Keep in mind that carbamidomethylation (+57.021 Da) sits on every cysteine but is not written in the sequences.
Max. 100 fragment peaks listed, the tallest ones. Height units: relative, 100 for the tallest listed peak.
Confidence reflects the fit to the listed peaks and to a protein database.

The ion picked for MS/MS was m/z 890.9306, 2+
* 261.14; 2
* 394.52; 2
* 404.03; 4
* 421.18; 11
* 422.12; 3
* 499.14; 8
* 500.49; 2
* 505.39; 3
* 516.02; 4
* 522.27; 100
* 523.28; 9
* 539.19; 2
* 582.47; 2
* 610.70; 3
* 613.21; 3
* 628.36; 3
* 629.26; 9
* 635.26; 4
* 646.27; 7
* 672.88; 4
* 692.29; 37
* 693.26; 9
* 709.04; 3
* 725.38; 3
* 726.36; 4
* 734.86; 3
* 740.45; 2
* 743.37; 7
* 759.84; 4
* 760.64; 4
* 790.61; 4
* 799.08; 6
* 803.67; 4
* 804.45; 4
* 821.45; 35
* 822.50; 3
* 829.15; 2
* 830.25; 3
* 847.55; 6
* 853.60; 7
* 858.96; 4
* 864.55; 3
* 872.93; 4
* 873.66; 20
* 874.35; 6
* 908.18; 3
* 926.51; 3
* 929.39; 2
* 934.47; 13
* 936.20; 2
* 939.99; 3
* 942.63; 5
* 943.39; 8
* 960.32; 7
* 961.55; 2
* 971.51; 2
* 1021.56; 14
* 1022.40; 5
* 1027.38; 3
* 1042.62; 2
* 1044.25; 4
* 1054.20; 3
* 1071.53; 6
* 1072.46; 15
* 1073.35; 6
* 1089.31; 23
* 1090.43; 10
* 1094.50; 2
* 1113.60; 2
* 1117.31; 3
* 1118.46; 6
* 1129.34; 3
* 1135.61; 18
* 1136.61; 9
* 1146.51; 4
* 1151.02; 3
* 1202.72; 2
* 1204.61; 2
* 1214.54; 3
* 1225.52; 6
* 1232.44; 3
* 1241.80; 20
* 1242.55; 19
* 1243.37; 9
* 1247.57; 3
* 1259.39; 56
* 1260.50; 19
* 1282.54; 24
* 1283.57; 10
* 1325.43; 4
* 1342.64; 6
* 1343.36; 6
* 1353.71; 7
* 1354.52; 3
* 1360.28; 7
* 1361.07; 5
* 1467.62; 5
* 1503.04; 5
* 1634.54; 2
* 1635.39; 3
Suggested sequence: ALENAFNSLEGITCNK (very strong, 99%)
PTMs: only the fixed ones; Calculated monoisotopic mass: 1779.8461 Da; Intensity explained: 70%; Cleavages seen: 12 of 15; Residues the ladder does not order: A1-E3, N15-K16
Assignments: 261.14 y2, 421.18 y3, 522.27 y4, 635.26 y5, 692.29 y6, 821.45 y7, 934.47 y8, 1021.56 y9, 1135.61 y10, 1282.54 y11, 1353.71 y12, 1467.62 y13, 499.14 b5, 646.27 b6, 847.55 b8, 960.32 b9, 1089.31 b10, 1146.51 b11, 1259.39 b12, 404.03 y3-NH3, 628.36 b6-H2O, 629.26 b6-NH3, 743.37 b7-NH3, 830.25 b8-NH3, 943.39 b9-NH3, 1071.53 b10-H2O, 1072.46 b10-NH3, 1242.55 b12-NH3, 1342.64 b13-H2O, 422.12 y3 13C, 523.28 y4 13C, 693.26 y6 13C, 822.50 y7 13C, 1022.40 y9 13C, 1073.35 b10-NH3 13C, 1090.43 b10 13C, 1136.61 y10 13C, 1243.37 b12-NH3 13C, 1260.50 b12 13C, 1283.57 y11 13C, 1354.52 y12 13C

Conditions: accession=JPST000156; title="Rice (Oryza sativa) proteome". The sample under study is from Oryza sativa. Experimental condition: material: undifferentiated cultured cells; extract: tryptic digest. The digestion used trypsin. Tandem mass spectra were obtained on LTQ Orbitrap. Expect fragment mass errors of up to 0.5 m/z.